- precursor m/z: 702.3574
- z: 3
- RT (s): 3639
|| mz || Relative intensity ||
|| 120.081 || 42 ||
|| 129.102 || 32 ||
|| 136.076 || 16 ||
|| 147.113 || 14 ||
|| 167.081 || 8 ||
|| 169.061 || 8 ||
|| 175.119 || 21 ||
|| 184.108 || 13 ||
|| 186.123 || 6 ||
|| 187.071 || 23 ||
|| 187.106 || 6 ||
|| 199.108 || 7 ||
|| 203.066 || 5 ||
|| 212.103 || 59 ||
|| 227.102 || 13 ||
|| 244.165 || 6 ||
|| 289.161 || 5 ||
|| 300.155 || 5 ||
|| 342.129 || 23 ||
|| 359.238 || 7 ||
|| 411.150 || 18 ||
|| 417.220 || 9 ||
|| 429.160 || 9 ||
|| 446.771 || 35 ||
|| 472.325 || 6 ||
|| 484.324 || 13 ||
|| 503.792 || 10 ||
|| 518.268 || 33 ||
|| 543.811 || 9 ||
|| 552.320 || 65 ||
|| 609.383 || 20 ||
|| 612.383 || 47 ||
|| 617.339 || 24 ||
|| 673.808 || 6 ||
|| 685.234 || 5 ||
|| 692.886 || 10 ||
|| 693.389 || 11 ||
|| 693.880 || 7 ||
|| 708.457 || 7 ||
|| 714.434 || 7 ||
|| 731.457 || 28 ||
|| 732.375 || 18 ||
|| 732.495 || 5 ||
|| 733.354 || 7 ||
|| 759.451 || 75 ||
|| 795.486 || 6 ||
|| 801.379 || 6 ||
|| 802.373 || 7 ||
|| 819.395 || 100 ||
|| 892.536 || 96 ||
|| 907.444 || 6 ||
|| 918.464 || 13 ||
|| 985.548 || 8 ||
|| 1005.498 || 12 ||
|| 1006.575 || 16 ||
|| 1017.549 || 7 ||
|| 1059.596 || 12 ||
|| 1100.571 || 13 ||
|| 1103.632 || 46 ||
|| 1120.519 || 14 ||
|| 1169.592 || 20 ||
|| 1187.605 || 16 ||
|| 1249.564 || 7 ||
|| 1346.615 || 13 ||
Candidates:
  RITIQFPEDSVSDVTQNR | 99%
Molecular formula: C89H145N27O32
Calculated mass: 2104.0549 Da
Error: -2.1 ppm
Share of listed intensity explained: 49%
Protein's organism: Dicentrarchus labrax
Measured neutral mass: 2104.050 Da
Peaks accounted for:
y1: 175.119
y2: 289.161
y3: 417.220
y4: 518.268
y5: 617.339
y7: 819.395
y8: 918.464
y9: 1005.498
y10: 1120.519
y11: 1249.564
y12: 1346.615
y12++: 673.808
b3++: 186.123
b4: 484.324
b5: 612.383
b6: 759.451
b8: 985.548
b9: 1100.571
b10: 1187.605
y7-H2O: 801.379
y7-NH3: 802.373
b10-H2O: 1169.592
a6: 731.457
internal SV: 187.106
internal PE-CO: 199.108
internal DS: 203.066
internal PE: 227.102
internal PED: 342.129
internal PEDS: 429.160
Imm-F: 120.081

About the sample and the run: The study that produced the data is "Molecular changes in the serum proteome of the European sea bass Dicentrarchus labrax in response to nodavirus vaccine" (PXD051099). The sample was prepared from Dicentrarchus labrax. The sample: material: blood serum. Digestion was done with trypsin. Instrument: Orbitrap Exploris 480.